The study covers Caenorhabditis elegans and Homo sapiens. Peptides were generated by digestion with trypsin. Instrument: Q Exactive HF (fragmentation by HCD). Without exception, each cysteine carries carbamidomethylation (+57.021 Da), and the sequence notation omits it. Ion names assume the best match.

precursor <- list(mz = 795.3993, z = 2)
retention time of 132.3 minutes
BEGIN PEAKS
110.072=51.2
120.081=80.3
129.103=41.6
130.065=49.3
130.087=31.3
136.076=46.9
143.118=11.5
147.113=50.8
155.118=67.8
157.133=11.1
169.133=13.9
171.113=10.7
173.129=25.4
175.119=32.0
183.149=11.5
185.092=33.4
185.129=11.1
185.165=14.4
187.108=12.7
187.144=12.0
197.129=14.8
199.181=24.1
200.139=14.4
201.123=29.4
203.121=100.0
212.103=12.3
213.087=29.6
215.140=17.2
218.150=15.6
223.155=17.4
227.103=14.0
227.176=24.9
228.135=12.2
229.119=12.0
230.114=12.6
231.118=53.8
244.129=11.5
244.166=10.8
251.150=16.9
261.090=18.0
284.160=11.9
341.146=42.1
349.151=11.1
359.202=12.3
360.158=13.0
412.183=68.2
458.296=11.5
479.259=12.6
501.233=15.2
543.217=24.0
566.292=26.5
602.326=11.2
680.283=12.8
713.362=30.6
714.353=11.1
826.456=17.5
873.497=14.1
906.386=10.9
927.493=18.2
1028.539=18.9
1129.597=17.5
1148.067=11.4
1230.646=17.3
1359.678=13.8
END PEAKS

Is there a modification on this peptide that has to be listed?
Negative.

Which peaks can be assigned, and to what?
147.113 (y1) | 218.150 (y2) | 479.259 (y4) | 566.292 (y5) | 713.362 (y6) | 826.456 (y7) | 927.493 (y8) | 1028.539 (y9) | 1129.597 (y10) | 1230.646 (y11) | 1359.678 (y12) | 231.118 (b2) | 360.158 (b3) | 129.103 (y1-H2O) | 130.087 (y1-NH3) | 200.139 (y2-H2O) | 201.123 (y2-NH3) | 203.121 (a2) | 349.151 (internal-FSN) | 120.081 (immonium F)

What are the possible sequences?
VMETTTTLFSNFAK
Reliability: near certain, 99%
Also possible: none

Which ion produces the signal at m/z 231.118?
Ion b2 is the peak at m/z 231.118: the first 2 residues (VM), charge 1+.